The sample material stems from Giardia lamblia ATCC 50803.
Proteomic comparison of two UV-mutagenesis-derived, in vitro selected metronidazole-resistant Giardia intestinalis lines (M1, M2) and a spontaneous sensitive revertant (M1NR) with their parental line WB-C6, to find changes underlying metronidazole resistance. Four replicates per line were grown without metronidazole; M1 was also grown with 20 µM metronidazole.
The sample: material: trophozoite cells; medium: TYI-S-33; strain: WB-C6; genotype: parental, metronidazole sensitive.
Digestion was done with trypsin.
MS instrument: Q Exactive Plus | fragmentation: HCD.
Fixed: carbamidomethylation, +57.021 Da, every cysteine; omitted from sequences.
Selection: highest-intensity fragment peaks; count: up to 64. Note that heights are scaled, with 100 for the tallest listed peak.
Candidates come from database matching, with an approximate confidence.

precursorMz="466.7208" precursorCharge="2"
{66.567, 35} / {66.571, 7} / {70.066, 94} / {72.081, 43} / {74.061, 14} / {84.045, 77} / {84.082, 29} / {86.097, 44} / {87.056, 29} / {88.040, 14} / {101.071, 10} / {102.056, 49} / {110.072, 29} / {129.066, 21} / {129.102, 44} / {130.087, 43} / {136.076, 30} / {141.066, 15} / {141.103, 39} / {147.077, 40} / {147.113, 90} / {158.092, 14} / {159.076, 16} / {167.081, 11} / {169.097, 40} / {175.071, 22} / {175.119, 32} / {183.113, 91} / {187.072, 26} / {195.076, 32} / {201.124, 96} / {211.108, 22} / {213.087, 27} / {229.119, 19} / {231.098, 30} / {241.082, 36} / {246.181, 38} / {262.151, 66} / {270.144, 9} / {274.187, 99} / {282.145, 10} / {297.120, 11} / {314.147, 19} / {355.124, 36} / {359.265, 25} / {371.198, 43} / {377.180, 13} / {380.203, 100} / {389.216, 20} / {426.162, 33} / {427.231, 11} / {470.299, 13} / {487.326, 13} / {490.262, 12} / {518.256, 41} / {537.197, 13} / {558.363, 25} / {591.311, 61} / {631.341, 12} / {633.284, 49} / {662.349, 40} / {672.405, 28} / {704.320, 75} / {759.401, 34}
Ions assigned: 175.119 -> y1 +R, 274.187 -> y2 +V, 389.216 -> y3 +D, 518.256 -> y4 +E, 633.284 -> y5 +D, 704.320 -> y6 +A, 229.119 -> b2 +EV, 158.092 -> y1-NH3, 211.108 -> b2-H2O, 282.145 -> b3-H2O, 102.056 -> a1, 201.124 -> a2, 72.081 -> imm(V), 84.045 -> imm(E-H2O), 88.040 -> imm(D)
Peptide call: EVADEDVR (confident)
PTMs: none
Formula: C37H61N11O17
Calculated mass: 931.4247 Da
Share of listed intensity explained: 29%
Precursor neutral mass: 931.427 Da